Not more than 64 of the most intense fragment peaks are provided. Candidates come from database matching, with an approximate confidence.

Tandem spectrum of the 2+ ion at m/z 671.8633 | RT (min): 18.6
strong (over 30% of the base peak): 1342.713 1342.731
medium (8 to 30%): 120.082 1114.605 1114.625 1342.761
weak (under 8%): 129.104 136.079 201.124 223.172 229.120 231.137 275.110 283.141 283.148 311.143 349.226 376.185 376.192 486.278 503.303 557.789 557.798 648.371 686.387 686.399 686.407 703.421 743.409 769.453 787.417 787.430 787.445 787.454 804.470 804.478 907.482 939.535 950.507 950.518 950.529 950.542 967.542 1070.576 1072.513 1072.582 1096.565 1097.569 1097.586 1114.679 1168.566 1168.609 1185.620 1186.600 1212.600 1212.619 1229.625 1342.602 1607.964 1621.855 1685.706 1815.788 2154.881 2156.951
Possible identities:
1) IDFYTSITRAR 99%
Mods: none
Calculated mass: 1341.7041 Da
Explained intensity: 46%
Bonds covered: 8 of 10
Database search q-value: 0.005
Labelled peaks: y4 503.303; y6 703.421; y7 804.470; y8 967.542; y9 1114.605; y9++ 557.798; y10 1229.625; b2 229.120; b3 376.185; b9 1097.569; b10 1168.609; y4-NH3 486.278; y6-NH3 686.399; y7-NH3 787.445; y8-NH3 950.507; y10-NH3 1212.600; a2 201.124; precursor 1342.713; immonium F 120.082

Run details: The sample derives from Homo sapiens. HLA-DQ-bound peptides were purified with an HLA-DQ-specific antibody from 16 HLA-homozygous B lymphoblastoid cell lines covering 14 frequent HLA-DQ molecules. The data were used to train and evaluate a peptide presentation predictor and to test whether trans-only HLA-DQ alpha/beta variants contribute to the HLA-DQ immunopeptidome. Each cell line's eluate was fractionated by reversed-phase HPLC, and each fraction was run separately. Conditions of this sample: run type: fraction series; strain: IHW09084; material: HLA-homozygous B lymphoblastoid cells; medium: RPMI with 15% fetal bovine serum and sodium pyruvate; extract: HLA-DQ-bound peptides (SPVL3 antibody affinity eluate); fraction: RP-HPLC fraction 21. Digestion: none; peptides measured without protease treatment. The experiment used TripleTOF 5600 as its mass spectrometer.